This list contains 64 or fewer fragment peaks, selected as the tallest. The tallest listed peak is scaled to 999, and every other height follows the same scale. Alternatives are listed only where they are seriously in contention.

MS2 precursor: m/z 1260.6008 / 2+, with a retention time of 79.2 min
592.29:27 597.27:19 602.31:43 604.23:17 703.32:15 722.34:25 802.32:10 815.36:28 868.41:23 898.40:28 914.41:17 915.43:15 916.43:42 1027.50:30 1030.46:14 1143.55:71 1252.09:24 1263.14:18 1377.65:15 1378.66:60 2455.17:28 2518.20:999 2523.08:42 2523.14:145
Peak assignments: y8 722.34, y15 1377.65, b7 703.32, b9 +NV 916.43, b10 +N 1030.46, b11 +I 1143.55, b9-H2O 898.40, prec-NH3^2 1252.09
Sequence: GSDC(pam)GIVNVNIPTSGAEIGGAFGGEK
Confidence in the match: possible, 60%

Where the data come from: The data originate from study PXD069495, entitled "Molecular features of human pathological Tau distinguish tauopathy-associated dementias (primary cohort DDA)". Sample origin: Homo sapiens. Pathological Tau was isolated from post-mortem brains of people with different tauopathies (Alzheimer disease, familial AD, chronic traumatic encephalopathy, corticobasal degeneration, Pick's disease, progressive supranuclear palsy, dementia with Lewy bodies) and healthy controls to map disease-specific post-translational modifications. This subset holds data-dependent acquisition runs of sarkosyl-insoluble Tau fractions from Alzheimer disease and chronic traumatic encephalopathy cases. Experimental condition: material: cerebral cortex; clinical group: chronic traumatic encephalopathy; extract: sarkosyl-insoluble fraction. The protease used was trypsin. Recorded on timsTOF Pro.